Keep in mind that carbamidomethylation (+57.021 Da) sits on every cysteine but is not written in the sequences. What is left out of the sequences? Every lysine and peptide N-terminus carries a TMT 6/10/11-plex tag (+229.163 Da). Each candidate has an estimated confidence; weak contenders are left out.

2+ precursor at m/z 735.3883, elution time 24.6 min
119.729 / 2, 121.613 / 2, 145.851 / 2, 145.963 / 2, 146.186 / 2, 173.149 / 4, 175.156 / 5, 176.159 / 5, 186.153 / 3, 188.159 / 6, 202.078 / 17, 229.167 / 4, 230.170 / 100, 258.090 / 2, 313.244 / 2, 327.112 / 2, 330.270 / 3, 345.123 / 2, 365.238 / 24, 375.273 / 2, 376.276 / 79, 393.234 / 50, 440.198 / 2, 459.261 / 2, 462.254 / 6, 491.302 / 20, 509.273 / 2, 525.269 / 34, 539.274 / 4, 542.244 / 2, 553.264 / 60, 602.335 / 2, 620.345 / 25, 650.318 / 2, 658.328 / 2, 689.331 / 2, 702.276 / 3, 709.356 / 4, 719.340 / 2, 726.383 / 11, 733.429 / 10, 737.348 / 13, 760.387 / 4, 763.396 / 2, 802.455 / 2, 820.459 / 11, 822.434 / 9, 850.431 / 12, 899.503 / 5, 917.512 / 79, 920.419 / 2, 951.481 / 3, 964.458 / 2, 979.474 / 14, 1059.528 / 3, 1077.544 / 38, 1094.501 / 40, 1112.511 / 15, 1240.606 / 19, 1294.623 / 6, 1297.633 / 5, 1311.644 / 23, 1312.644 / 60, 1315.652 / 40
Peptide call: YCPSIEDK
Confidence in the match: 99%
Monoisotopic mass: 1468.7638 Da | Error: -1.2 ppm | Intensity explained: 72% | Cleavages seen: 7 of 7 | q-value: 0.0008 | Order taken from the database: none
Peaks accounted for:
* 230.17 = intact tag
* 258.09 = internal CP
* 327.11 = internal CPS-18
* 345.12 = internal CPS
* 365.24 = a1
* 376.28 = y1
* 393.23 = b1
* 459.26 = y6(2+)
* 491.30 = y2
* 525.27 = a2
* 539.27 = y7(2+)
* 542.24 = internal PSIED
* 553.26 = b2
* 602.34 = y3-18
* 620.35 = y3
* 650.32 = b3
* 709.36 = a4
* 719.34 = b4-18
* 726.38 = parent-18(2+)
* 733.43 = y4
* 737.35 = b4
* 802.46 = y5-18
* 820.46 = y5
* 822.43 = a5
* 850.43 = b5
* 899.50 = y6-18
* 917.51 = y6
* 951.48 = a6
* 979.47 = b6
* 1059.53 = y7-18
* 1077.54 = y7
* 1094.50 = b7

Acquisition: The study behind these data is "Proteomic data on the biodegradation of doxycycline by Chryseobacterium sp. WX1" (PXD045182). Derived from Chryseobacterium sp. P567. The sample: strain: WX1; material: cells; time: 24 h; medium: doxycycline degradation medium. Cleavage enzyme: trypsin. Fragmentation: HCD; instrument: Orbitrap Exploris 480.